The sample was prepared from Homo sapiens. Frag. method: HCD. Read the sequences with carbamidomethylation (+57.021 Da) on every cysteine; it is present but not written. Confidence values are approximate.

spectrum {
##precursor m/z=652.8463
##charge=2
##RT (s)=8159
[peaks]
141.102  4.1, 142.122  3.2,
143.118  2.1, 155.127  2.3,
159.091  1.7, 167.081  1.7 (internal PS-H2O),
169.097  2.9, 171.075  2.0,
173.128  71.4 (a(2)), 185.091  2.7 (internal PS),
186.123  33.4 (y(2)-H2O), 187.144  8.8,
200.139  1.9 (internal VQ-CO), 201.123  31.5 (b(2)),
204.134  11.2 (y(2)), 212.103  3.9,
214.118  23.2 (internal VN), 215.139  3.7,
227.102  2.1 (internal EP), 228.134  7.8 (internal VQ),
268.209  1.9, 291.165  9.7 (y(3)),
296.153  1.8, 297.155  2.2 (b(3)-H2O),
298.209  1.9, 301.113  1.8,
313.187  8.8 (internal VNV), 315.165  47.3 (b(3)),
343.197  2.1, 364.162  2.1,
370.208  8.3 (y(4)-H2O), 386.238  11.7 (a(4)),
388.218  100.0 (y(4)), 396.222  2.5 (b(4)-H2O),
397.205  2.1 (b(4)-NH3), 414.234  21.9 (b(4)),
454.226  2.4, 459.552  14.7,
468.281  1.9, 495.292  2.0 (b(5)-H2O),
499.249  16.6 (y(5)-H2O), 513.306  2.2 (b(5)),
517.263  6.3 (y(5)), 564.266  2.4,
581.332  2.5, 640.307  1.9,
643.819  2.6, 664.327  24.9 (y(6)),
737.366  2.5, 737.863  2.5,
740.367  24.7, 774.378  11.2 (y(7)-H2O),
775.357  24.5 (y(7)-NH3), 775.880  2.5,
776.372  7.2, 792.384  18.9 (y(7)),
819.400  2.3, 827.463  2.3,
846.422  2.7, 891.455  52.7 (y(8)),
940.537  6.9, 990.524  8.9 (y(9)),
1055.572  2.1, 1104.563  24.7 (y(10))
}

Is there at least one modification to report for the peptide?
No, there is none to report.

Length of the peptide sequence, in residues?
Residues: 12.

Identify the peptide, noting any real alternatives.
TVNVVQFEPSKG
Certainty: 0.99
Competing matches: none found

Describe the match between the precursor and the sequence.
The error is +0.6 ppm, given a calculated m/z of 652.8459.

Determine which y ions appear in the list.
y2, y3, y4, y5, y6, y7, y8, y9 and y10.